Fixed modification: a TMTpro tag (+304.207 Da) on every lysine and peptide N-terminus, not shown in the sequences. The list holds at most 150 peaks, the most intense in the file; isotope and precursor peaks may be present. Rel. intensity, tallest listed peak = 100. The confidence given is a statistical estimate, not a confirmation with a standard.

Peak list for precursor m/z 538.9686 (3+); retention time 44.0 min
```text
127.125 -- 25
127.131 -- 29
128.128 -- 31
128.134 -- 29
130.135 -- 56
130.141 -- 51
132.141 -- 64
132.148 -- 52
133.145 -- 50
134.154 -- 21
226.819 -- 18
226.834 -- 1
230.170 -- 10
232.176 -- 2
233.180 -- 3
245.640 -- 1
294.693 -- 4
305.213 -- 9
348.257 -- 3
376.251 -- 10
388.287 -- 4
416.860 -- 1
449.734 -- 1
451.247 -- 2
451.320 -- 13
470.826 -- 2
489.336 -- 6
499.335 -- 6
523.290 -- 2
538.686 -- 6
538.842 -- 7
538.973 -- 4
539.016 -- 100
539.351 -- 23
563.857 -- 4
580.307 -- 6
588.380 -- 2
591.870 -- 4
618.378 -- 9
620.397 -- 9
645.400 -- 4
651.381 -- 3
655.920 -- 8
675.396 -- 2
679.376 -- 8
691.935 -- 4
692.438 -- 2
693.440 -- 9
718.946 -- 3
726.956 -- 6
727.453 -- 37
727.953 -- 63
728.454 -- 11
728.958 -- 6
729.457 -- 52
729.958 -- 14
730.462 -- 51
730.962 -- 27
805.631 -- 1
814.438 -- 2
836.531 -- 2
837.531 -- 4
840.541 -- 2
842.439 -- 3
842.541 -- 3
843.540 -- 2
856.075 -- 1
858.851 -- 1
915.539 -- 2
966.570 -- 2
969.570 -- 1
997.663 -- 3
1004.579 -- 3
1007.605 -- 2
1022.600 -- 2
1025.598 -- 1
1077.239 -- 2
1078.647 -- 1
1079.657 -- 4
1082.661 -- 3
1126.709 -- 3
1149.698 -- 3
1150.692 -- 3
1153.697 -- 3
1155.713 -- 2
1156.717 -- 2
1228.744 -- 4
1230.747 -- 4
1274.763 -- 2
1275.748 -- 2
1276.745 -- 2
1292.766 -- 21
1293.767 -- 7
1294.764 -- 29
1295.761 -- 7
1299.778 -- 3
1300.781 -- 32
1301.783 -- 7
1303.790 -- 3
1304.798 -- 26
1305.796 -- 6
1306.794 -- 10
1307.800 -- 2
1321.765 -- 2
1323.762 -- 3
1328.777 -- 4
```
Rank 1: MSGVYQGHK (fairly high)
Modified residues: only the fixed ones
Precursor error: -0.3 ppm
Bond coverage: 7 of 8
Taxon: Bdellovibrio bacteriovorus
Precursor neutral mass: 1613.884 Da
Fragment ions:
127.125: tag reporter
127.131: tag reporter
128.128: tag reporter
128.134: tag reporter
130.135: tag reporter
130.141: tag reporter
132.141: tag reporter
132.148: tag reporter
133.145: tag reporter
134.154: tag reporter
294.693: y(2)(2+)
305.213: tag ion
451.320: y(1)
523.290: b(2)
580.307: b(3)
588.380: y(2)
645.400: y(3)
651.381: a(4)
679.376: b(4)
842.439: b(5)

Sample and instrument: Sample origin: Bdellovibrio bacteriovorus HD100. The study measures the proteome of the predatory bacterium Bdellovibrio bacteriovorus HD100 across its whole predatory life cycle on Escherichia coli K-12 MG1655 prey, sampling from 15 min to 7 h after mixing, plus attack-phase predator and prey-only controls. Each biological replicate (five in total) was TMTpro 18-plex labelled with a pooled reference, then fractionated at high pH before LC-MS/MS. Experimental condition: strain: HD100 and K-12 MG1655; material: cell pellet; genotype: wild type; medium: Ca/HEPES buffer. The protease used was trypsin. Run on Orbitrap Fusion Lumos.